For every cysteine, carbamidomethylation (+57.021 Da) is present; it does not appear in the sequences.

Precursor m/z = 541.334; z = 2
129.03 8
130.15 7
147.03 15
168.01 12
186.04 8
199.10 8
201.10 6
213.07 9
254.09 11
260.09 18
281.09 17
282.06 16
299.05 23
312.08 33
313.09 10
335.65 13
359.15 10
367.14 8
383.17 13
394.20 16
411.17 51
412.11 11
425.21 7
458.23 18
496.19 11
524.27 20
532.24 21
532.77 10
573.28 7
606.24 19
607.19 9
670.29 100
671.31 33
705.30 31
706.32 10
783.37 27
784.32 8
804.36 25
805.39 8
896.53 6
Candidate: QGIIPDVVIK
Estimated probability: 99%
Mods: none; Formula: C50H88N12O14; Calculated monoisotopic mass: 1080.6543 Da; Matched intensity: 66%; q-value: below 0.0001; Source protein: Carboxyl-terminal-processing protease (Tery_1138, Q116S4); Position in protein: 369-378; Protein's organism: Trichodesmium erythraeum; Measured neutral mass: 1080.653 Da
Interpreted peaks: y1-H2O (129.03) | y1 (147.03) | b2-H2O (168.01) | b2 (186.04) | y2 (260.09) | b3-H2O (281.09) | b3 (299.05) | y6++ (335.65) | y3 (359.15) | y7-H2O++ (383.17) | b4-H2O (394.20) | b4 (412.11) | y4 (458.23) | p-H2O++ (532.24) | y5 (573.28) | b6-H2O (606.24) | y6 (670.29) | y6 iso1 (671.31) | b7-H2O (705.30) | y7 (783.37) | y7 iso1 (784.32) | b8-H2O (804.36) | y8 (896.53)

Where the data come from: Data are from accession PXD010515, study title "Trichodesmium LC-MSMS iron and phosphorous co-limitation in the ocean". In terms of species, the sample is from Trichodesmium erythraeum IMS101. The peptides result from digestion with trypsin. Data acquired on Orbitrap Fusion. The fragment scans are low resolution (about ±0.5 m/z).